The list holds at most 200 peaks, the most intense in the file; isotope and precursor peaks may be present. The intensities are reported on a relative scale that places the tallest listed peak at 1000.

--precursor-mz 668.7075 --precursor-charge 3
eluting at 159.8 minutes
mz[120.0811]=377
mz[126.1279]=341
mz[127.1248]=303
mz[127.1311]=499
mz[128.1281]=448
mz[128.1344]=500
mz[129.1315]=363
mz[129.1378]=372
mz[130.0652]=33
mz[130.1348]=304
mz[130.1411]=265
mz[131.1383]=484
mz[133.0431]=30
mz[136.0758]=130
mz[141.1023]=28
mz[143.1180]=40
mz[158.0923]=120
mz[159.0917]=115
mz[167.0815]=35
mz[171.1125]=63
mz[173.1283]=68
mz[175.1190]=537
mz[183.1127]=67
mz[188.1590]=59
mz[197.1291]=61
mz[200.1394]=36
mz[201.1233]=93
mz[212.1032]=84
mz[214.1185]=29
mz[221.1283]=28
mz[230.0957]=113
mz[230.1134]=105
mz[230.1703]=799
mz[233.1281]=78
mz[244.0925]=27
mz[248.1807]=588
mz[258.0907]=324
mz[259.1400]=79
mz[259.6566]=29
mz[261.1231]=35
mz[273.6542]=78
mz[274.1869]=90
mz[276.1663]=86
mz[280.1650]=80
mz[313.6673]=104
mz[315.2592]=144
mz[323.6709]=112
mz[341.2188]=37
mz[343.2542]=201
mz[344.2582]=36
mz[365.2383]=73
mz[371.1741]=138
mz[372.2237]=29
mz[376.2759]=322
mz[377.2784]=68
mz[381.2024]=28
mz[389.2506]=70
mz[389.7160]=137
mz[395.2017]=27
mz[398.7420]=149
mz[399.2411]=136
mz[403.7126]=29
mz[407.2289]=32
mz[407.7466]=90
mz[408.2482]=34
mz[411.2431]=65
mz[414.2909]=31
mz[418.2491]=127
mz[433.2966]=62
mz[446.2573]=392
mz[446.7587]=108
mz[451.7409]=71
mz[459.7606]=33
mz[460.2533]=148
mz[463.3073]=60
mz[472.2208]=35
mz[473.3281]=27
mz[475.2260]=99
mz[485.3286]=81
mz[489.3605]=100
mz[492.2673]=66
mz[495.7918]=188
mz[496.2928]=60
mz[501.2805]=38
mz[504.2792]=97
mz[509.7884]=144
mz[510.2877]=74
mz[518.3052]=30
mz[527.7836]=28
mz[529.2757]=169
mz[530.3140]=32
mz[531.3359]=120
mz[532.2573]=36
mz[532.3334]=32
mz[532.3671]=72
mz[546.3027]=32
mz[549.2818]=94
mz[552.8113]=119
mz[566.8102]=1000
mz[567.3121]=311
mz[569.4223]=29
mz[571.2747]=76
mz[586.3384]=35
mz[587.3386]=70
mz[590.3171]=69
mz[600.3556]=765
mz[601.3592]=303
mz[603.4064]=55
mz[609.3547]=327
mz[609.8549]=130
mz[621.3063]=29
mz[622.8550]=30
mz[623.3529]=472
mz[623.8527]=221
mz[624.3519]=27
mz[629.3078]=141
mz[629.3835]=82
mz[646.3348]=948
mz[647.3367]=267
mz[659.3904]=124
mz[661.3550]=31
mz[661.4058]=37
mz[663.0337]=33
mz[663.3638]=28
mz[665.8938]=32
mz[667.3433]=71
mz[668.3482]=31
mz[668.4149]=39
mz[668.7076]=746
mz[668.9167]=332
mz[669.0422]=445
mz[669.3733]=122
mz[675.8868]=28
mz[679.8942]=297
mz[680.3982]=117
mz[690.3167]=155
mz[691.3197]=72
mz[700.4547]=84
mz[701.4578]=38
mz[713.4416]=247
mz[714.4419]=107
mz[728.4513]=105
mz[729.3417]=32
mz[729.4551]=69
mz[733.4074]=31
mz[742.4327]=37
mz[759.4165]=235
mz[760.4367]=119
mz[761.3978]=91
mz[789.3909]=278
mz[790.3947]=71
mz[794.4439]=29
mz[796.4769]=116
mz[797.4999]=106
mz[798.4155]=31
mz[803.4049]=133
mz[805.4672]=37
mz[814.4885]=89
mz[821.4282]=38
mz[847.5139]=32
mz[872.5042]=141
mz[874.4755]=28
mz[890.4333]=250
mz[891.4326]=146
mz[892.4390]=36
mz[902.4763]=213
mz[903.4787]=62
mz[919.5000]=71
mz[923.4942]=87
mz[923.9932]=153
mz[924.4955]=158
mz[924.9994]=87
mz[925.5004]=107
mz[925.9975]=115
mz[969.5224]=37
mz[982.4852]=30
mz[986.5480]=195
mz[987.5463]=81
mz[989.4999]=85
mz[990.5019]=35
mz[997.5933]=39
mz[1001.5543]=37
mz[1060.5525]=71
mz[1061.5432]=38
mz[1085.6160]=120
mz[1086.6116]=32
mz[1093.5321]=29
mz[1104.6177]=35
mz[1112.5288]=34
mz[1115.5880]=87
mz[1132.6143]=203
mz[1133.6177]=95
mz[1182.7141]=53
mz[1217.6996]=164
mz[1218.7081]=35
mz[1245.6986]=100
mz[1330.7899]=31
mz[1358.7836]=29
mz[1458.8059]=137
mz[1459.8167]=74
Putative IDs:
  [+229.1629]-C[+57.0215]RPYLVNLLPC[+57.0215]LTR (prob. 99%)
PTMs: a TMT 6/10/11-plex tag on the N-terminus, carbamidomethylation on C1 and carbamidomethylation on C11 | Elemental formula: C86[13C]4H151N24[15N]O22S2 | Backbone bonds with an ion: 11 of 13 | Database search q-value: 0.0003 | Protein's organism: Homo sapiens | Order taken from the database: C1-R2, P3-Y4
Matched peaks: {"126.1279": "reporter", "127.1248": "reporter", "127.1311": "reporter", "128.1281": "reporter", "128.1344": "reporter", "129.1315": "reporter", "129.1378": "reporter", "130.1348": "reporter", "130.1411": "reporter", "131.1383": "reporter", "133.0431": "imm(C(cam))", "136.0758": "imm(Y)", "158.0923": "y1-NH3+", "175.1190": "y1+", "214.1185": "VN internal", "230.0957": "PC[+57.0215]-CO internal", "230.1703": "whole tag", "233.1281": "PY-CO internal", "258.0907": "PC[+57.0215] internal", "259.1400": "y2-NH3+", "261.1231": "PY internal", "273.6542": "b2++", "276.1663": "y2+", "313.6673": "b3-NH3++", "323.6709": "y5++", "341.2188": "NLL internal", "371.1741": "LPC[+57.0215] internal", "372.2237": "y3-NH3+", "389.2506": "y3+", "395.2017": "b4-NH3++", "403.7126": "b4++", "451.7409": "b5-NH3++", "460.2533": "b5++", "472.2208": "PC[+57.0215]LT internal", "501.2805": "b6-NH3++", "509.7884": "b6++", "510.2877": "b6++ iso1", "518.3052": "a2+", "529.2757": "b2-NH3+", "532.2573": "y4-NH3+", "546.3027": "b2+", "549.2818": "y4+", "566.8102": "b7++", "567.3121": "b7++ iso1", "623.3529": "b8++", "623.8527": "b8++ iso1", "624.3519": "b8++ iso2", "629.3078": "y5-NH3+", "646.3348": "y5+", "647.3367": "y5+ iso1", "663.0337": "precursor-NH3+++", "663.3638": "precursor-NH3+++ iso1", "668.7076": "precursor+++", "669.0422": "precursor+++ iso1", "669.3733": "precursor+++ iso2", "679.8942": "b9++", "680.3982": "b9++ iso1", "759.4165": "y6+", "789.3909": "b4-NH3+", "790.3947": "b4-NH3+ iso1", "872.5042": "y7+", "902.4763": "b5-NH3+", "903.4787": "b5-NH3+ iso1", "919.5000": "b5+", "969.5224": "y8-NH3+", "986.5480": "y8+", "987.5463": "y8+ iso1", "1085.6160": "y9+", "1086.6116": "y9+ iso1", "1104.6177": "a7+", "1115.5880": "b7-NH3+", "1132.6143": "b7+", "1133.6177": "b7+ iso1", "1217.6996": "a8+", "1218.7081": "a8+ iso1", "1245.6986": "b8+", "1330.7899": "a9+", "1358.7836": "b9+", "1458.8059": "y12+", "1459.8167": "y12+ iso1"}

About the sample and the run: Sampled organism(s): Homo sapiens. Sample conditions: material: lung tissue; clinical group: never-smoker lung adenocarcinoma without EGFR or ALK alteration; extract: tryptic peptides, high-pH reversed-phase fraction, global proteome; fraction: 23. The protease used was trypsin. The peptide ions were fragmented by HCD; the mass spectrometer was Q Exactive.